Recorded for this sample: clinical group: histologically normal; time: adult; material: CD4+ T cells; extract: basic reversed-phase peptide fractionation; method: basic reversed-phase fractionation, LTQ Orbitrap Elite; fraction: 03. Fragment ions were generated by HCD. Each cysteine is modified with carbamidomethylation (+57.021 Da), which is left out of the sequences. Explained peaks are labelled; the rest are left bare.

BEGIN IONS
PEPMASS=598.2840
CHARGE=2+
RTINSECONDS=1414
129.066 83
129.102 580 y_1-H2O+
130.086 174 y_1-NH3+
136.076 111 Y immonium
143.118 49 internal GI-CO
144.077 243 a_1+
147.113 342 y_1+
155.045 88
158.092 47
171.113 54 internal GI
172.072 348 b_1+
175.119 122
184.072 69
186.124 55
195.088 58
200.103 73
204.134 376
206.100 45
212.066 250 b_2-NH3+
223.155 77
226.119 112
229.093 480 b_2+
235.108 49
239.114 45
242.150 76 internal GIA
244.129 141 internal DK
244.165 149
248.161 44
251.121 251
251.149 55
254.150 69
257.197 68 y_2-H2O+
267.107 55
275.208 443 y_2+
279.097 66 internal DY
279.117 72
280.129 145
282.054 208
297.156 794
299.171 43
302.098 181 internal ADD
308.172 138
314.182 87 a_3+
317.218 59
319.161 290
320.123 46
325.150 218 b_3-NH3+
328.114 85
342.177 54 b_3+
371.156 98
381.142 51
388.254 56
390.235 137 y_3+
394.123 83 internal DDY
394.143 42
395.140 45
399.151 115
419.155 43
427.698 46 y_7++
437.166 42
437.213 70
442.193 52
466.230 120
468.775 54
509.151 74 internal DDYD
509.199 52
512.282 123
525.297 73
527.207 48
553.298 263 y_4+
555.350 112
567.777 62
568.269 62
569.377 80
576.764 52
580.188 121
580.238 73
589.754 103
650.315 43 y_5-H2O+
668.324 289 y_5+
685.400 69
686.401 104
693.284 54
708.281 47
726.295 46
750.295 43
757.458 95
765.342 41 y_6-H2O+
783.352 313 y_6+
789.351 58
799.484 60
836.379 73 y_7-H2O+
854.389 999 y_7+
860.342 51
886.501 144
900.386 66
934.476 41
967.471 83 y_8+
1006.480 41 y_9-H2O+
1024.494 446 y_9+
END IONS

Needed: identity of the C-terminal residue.
Lysine, K.

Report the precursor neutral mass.
1194.553 Da, i.e. (m/z − 1.00728) × 2.

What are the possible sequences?
[Carbamyl]-QGIADDYDKK
Confidence: almost certain, 99%

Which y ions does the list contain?
y1, y2, y3, y4, y5, y6, y7, y8 and y9.

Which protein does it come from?
Eukaryotic translation initiation factor 1b (EIF1B, O60739), residues 48 to 57 (shared; other genes: 1).

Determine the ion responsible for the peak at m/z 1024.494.
m/z 1024.494 = y_9+; the last 9 residues (GIADDYDKK), charge 1+.